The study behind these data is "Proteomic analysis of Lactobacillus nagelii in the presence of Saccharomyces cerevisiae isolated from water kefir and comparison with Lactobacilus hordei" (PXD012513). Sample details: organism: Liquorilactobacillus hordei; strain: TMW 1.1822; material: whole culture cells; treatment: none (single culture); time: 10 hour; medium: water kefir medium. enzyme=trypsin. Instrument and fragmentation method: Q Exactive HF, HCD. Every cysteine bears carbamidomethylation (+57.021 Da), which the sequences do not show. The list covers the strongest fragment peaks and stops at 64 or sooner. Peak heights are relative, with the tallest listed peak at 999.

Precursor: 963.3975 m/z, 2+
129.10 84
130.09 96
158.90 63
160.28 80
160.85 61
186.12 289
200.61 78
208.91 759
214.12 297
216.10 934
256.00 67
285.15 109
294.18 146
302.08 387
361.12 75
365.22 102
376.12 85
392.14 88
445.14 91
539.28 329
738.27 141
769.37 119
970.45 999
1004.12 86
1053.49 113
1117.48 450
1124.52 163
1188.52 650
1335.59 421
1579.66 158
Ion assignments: {"y2 +FK": 294.18, "y3 +A": 365.22, "y5 +SS": 539.28, "y7 +TE": 769.37, "y10 +GGS": 970.45, "y11 +M(ox)": 1117.48, "y12 +A": 1188.52, "y13 +F": 1335.59, "y15 +DE": 1579.66, "b2 +TN": 216.10, "b6": 738.27, "y1-H2O": 129.10, "y1-NH3": 130.09, "y11-CH4SO": 1053.49, "y12-CH4SO": 1124.52, "b4-NH3": 445.14, "int(NMD)": 361.12, "int(MDE)": 376.12, "int(DEF)": 392.14}
Candidate sequences:
#1 TNMDEFAM(ox)GGSTESSAFK - 99%
Elemental formula: C79H120N20O32S2
Calculated monoisotopic mass: 1924.7819 Da
Precursor error: -0.8 ppm
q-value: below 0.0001
Precursor neutral mass: 1924.780 Da